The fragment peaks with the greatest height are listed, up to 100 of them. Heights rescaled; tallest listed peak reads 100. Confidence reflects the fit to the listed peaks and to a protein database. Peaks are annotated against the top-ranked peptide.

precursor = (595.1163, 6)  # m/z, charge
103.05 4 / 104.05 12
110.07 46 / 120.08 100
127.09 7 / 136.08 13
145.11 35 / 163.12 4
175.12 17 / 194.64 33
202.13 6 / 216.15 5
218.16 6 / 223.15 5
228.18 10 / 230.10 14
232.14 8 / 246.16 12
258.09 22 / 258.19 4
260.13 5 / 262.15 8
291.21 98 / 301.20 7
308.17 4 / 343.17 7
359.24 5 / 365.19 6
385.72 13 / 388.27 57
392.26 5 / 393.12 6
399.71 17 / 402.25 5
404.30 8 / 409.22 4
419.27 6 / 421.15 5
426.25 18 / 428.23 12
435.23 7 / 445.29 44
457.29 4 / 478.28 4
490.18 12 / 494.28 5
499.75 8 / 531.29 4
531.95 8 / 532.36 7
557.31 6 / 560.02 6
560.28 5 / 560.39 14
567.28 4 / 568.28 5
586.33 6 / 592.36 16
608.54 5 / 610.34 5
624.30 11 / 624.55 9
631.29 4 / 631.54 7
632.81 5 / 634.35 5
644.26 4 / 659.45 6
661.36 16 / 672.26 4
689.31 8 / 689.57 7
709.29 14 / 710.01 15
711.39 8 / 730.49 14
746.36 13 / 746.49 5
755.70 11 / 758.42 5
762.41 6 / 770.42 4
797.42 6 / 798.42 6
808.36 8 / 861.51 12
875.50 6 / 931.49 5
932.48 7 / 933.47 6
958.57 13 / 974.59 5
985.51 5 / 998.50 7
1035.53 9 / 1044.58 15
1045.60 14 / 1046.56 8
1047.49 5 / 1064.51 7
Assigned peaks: 104.05 -> M immonium, 110.07 -> H immonium, 120.08 -> F immonium, 136.08 -> Y immonium, 145.11 -> whole tag, 194.64 -> y2++, 218.16 -> a1+, 223.15 -> y3++, 230.10 -> PC(cam)-CO internal, 246.16 -> b1+, 258.09 -> PC(cam) internal, 291.21 -> y1+, 359.24 -> b2+, 388.27 -> y2+, 399.71 -> b7++, 421.15 -> PYC(cam) internal, 435.23 -> b8++, 445.29 -> y3+, 499.75 -> b9++, 531.95 -> b13+++, 568.28 -> b10++, 586.33 -> b5-H2O+, 592.36 -> y4+, 632.81 -> b11++, 661.36 -> b6+, 672.26 -> PYC(cam)NH internal, 710.01 -> b17+++, 755.70 -> b18+++, 797.42 -> b13++, 798.42 -> b7+, 998.50 -> b9+, 1064.51 -> b17++
Top hit: (itraq4)-TLTSGGHAEHEGK(itraq4)PYC(cam)NHPC(cam)YSAMFGPK(itraq4)
Estimated confidence: 0.99
Molecular formula: C147[13C]9H233N42[15N]3O45S3
Calculated monoisotopic mass: 3564.6702 Da
Precursor mass error: -4.5 ppm
Matched intensity: 56%
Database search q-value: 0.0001
Protein's organism: Mus musculus
Precursor neutral mass: 3564.654 Da
Stretches of unproven order: T3-G6, G12-K13, P14-N17, P19-M24

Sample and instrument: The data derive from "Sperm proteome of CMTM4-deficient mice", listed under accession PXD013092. Sample: Mus musculus. Conditions of this sample: material: sperm; itraq mix: Cmtm4 knockout and wild type. The digest was prepared with trypsin. Measurements were performed with Q Exactive as the instrument.